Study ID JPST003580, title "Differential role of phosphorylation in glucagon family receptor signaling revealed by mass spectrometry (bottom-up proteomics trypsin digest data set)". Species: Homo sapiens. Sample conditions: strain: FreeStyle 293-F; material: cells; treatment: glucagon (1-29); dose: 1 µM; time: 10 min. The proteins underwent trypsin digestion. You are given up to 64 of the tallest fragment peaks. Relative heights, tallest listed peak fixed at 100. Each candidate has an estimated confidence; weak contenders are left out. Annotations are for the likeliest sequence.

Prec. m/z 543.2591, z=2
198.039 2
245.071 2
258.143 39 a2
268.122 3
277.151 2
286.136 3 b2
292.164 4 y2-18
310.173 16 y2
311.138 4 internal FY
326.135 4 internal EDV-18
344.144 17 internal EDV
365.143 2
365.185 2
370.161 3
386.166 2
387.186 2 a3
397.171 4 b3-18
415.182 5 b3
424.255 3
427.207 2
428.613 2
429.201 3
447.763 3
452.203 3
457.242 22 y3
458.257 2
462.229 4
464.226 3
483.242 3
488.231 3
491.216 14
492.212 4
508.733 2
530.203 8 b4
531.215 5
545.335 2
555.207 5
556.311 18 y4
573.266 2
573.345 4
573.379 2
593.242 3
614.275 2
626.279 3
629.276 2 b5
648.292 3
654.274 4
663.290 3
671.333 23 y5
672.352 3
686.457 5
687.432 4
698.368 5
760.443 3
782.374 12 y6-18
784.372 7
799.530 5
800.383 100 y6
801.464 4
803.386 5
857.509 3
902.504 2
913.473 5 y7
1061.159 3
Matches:
- (cam)-DIEDVFYK: very likely
PTMs: carbamidomethylation on the N-terminus
Chemical formula: C50H72N10O17
Monoisotopic mass: 1084.5077 Da
Mass error: -3.7 ppm
Explained intensity: 64%
Bonds covered: 6 of 7
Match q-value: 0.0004
Organism: Homo sapiens
Precursor neutral mass: 1084.504 Da
Stretches of unproven order: Y7-K8